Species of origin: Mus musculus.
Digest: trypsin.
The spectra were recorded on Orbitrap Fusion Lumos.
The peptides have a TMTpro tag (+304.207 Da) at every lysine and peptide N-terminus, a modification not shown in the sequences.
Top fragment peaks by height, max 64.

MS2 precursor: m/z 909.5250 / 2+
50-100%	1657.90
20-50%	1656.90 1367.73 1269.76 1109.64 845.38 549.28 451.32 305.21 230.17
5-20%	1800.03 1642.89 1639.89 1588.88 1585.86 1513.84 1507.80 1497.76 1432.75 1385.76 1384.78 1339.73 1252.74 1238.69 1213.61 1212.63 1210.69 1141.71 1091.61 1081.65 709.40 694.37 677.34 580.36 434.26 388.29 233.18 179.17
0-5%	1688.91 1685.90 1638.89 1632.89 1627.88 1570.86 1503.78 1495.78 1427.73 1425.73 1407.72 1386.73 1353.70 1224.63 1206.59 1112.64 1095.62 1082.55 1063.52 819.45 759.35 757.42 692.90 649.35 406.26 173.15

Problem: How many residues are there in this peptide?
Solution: A total of 7 residues.

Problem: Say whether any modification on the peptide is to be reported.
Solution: No, none to report.

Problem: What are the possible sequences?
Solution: EDQKEEK - confident

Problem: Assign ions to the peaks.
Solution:
| m/z | ion |
|---|---|
| 305.21 | intact tag |
| 406.26 | a1+ |
| 434.26 | b1+ |
| 451.32 | y1+ |
| 549.28 | b2+ |
| 580.36 | y2+ |
| 649.35 | a3+ |
| 677.34 | b3+ |
| 692.90 | y6++ |
| 709.40 | y3+ |
| 819.45 | int QKEE |
| 1081.65 | a4+ |
| 1109.64 | b4+ |
| 1141.71 | y4+ |
| 1210.69 | a5+ |
| 1238.69 | b5+ |
| 1252.74 | y5-NH3+ |
| 1269.76 | y5+ |
| 1339.73 | a6+ |
| 1367.73 | b6+ |
| 1384.78 | y6+ |

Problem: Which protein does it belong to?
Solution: Stress-70 protein, mitochondrial (Hspa9, P38647), residues 672 to 678; it is shared, with other genes numbering 1.

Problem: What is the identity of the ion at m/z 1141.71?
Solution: The identity of the m/z 1141.71 peak is y4+: the last 4 residues (KEEK), charge 1+.

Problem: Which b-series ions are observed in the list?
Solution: b1, b2, b3, b4, b5 and b6.